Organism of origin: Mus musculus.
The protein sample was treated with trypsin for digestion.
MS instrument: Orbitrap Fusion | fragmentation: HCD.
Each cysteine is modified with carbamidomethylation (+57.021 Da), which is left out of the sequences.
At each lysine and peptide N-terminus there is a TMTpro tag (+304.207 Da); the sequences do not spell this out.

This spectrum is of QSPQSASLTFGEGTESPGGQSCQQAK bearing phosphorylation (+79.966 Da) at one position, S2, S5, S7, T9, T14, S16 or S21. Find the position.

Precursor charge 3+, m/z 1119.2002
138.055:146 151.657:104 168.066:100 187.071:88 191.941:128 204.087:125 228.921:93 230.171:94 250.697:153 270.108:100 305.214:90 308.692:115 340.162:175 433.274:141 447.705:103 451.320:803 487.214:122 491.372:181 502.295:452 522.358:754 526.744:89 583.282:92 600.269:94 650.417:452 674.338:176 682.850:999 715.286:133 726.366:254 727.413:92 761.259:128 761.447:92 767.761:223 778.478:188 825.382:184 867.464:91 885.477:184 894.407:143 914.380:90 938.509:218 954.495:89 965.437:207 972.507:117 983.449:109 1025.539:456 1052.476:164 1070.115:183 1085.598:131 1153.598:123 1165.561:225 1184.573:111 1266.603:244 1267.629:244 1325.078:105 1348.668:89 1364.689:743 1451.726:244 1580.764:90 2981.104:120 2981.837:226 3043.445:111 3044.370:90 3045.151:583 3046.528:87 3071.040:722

The modification is placed on S2, which gives QS(ph)PQSASLTFGEGTESPGGQSCQQAK. Checked against b2 at 600.269 and b4 at 825.382: S2 fits, no fit for S5. Compatible with b2 at 600.269, b4 at 825.382 and b6 at 983.449: S2. Not compatible: S7. Fits S2, not T9: b2 at 600.269, b4 at 825.382 and b6 at 983.449.

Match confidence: 0.99
Matched peaks: 451.320 (y1), 522.358 (y2), 650.417 (y3), 778.478 (y4), 938.509 (y5), 1025.539 (y6), 1153.598 (y7), 1267.629 (y9), 1364.689 (y10), 682.850 (y10^2), 1451.726 (y11), 726.366 (y11^2), 1580.764 (y12), 433.274 (b1), 600.269 (b2), 825.382 (b4), 983.449 (b6), 761.447 (y4-NH3), 674.338 (y10-NH3^2), 502.295 (b2-H3PO4), 727.413 (b4-H3PO4), 894.407 (b5-H2O), 885.477 (b6-H3PO4), 965.437 (b6-H2O), 972.507 (b7-H3PO4), 1052.476 (b7-H2O), 1085.598 (b8-H3PO4), 1165.561 (b8-H2O), 1266.603 (b9-H2O), 187.071 (int GE), 340.162 (int PGGQ), 305.214 (tag ion)